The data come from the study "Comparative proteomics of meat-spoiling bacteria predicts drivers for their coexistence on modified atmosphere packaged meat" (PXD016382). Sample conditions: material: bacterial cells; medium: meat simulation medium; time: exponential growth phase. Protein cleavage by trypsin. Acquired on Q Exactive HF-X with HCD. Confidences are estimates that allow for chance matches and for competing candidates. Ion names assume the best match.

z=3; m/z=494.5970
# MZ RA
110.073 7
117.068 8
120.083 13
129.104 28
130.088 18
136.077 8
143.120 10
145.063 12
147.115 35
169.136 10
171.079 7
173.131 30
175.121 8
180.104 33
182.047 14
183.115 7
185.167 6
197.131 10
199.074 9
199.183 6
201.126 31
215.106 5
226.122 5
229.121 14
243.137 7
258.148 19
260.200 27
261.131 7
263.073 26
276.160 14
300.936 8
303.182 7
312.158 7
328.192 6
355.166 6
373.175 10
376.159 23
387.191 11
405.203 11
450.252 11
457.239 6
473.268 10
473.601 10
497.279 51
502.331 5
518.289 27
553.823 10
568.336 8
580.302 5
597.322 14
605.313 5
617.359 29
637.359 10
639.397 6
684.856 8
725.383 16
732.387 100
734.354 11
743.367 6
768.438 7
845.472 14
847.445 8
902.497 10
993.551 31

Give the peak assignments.
y1 +K = 147.115, y2 +I = 260.200, y4 +LE = 502.331, y5 +H = 639.397, y6 +E = 768.438, y8 +PQ = 993.551, y8++ = 497.279, y9++ +L = 553.823, y11++ +M[Oxidation]D = 684.856, b2 +IM[Oxidation] = 261.131, b3 +D = 376.159, y1-H2O = 129.104, y1-NH3 = 130.088, b2-CH4SO = 197.131, b3-CH4SO = 312.158, prec-CH4SO+++ = 473.268, int. PQE = 355.166, int. PQEHL = 605.313, int. PQEHLE = 734.354, imm. H = 110.073, prec-CH4SO+++ isotope = 473.601

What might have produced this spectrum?
IM[Oxidation]DLPQEHLEIK
How sure: 90%
Likely also present: SGIDVLEEK (2+), giving b2 = 145.063, b3 = 258.148, y2 = 276.160, b4 = 373.175, y3 = 405.203, y4 = 518.289, y5 = 617.359, y6 = 732.387, y7 = 845.472, y8 = 902.497